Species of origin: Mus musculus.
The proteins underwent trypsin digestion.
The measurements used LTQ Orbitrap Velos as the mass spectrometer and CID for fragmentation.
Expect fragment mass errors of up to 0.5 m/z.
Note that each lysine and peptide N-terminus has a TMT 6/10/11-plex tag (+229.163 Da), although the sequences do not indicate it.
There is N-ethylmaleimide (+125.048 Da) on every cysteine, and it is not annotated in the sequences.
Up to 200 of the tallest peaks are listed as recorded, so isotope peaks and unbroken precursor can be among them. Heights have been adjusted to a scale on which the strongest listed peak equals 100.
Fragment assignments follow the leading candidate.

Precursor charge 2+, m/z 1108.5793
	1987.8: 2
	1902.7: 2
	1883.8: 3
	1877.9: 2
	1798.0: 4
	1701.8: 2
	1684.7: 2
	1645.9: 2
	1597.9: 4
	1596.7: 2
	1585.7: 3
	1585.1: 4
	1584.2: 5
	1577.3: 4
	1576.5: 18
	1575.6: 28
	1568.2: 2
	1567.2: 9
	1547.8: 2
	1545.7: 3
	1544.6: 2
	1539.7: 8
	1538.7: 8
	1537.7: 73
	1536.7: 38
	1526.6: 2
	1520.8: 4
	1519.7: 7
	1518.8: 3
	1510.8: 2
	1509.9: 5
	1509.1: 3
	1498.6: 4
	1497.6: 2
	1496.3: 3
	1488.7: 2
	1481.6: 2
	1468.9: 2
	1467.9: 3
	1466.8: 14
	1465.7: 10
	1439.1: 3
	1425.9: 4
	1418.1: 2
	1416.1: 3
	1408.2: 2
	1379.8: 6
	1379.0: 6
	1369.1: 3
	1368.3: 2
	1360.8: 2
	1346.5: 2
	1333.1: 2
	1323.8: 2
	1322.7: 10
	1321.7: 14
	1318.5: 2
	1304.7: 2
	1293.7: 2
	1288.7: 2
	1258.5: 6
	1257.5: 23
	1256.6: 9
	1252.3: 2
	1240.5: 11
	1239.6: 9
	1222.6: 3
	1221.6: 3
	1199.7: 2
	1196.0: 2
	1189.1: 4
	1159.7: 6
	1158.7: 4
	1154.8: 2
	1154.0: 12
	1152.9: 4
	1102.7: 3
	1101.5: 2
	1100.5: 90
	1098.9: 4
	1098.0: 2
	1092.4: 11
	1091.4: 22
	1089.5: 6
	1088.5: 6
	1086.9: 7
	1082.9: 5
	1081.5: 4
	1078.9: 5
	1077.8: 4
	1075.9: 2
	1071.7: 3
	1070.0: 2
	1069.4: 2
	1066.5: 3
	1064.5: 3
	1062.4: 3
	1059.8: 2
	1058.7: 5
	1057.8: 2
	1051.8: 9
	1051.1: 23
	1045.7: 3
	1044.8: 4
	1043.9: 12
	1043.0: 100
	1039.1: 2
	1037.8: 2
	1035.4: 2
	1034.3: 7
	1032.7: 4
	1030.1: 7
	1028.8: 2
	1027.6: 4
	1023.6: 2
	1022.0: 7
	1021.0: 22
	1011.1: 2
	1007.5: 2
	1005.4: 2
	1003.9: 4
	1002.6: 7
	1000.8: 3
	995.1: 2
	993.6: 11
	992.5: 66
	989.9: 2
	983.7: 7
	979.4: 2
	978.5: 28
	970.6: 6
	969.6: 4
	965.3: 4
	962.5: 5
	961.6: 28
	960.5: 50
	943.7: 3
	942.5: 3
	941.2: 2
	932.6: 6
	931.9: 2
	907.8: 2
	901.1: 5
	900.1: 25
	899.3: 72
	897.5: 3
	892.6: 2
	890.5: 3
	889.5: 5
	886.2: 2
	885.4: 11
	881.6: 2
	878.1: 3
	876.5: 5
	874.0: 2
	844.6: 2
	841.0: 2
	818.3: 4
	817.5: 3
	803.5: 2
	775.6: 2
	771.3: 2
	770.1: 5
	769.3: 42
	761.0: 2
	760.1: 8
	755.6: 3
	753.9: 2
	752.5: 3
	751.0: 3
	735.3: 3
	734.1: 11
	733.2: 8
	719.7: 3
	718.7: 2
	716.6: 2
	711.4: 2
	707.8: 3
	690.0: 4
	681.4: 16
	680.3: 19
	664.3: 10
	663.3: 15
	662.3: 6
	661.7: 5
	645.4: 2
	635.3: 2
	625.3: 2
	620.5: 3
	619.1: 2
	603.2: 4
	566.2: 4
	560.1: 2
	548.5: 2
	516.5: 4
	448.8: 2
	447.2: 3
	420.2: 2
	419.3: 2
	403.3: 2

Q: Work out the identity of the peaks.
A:
420.2,y3 +WTN
680.3,y5 +PY
1256.6,y11
603.2,b4
960.5,b5 +K
1158.7,b7 +PT
1321.7,b8 +Y
1465.7,b10 +GS
1536.7,b11 +A
769.3,b11++
899.3,b13++ +PY
992.5,b14++ +W
1043.0,b15++ +T
566.2,y4-NH3
662.3,y5-H2O
663.3,y5-NH3
733.2,y6-H2O
1239.6,y11-NH3
942.5,b5-H2O
943.7,b5-NH3
1360.8,b9-H2O
1518.8,b11-H2O
1519.7,b11-NH3
932.6,a5
1100.5,p-NH3++
961.6,b5 iso1
1322.7,b8 iso1
1520.8,b11-NH3 iso1

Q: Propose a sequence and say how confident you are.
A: SQASKPTYGSAPYWTN (0.99)

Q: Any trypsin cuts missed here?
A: Zero missed sites.

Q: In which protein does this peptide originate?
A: Ubiquitin-associated protein 2 (Ubap2, Q91VX2), residues 1117 to 1132.

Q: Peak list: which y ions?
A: y3, y5 and y11.

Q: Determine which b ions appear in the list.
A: b4, b5, b7, b8, b10, b11, b13, b14 and b15.